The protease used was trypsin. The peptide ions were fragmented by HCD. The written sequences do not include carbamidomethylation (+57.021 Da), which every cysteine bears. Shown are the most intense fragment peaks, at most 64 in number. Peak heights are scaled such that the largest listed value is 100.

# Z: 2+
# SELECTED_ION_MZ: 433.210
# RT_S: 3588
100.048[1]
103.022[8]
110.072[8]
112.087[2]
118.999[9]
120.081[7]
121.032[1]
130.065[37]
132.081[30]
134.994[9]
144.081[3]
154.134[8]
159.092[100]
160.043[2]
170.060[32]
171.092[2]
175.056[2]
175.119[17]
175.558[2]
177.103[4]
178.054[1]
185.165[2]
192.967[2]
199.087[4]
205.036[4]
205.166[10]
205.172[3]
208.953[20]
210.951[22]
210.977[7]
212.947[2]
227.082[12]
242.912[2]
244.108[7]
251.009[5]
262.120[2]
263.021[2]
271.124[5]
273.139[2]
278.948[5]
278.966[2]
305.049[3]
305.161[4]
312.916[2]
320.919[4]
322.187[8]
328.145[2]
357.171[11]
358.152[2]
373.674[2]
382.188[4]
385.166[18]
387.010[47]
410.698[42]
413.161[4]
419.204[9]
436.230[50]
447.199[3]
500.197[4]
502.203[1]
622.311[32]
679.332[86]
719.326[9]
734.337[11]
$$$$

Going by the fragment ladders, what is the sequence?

The uncharged mass of the precursor at m/z 433.210 (2+) is 864.405 Da.

The y series is read from the C-terminus and starts from water plus a proton (19.018):
y1 175.119: +156.101 = R
y2 322.187: +147.068 = F
y3 436.230: +114.043 = N
y4 622.311: +186.081 = W
y5 679.332: +57.021 = G
MH+ minus the last y ion: 186.08 = W

Record: peptide WGWNFR, matched; mass 864.403 Da, calculated.

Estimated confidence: 99%
Fragment annotation: imm W at 159.092, y5 at 679.332, y3 at 436.230, y4 at 622.311, y1 at 175.119, y3-NH3 at 419.204, y2 at 322.187, b2 at 244.108, imm F at 120.081, y2-NH3 at 305.161, internal-NF at 262.120, imm R-NH3 at 112.087, internal-GWN at 358.152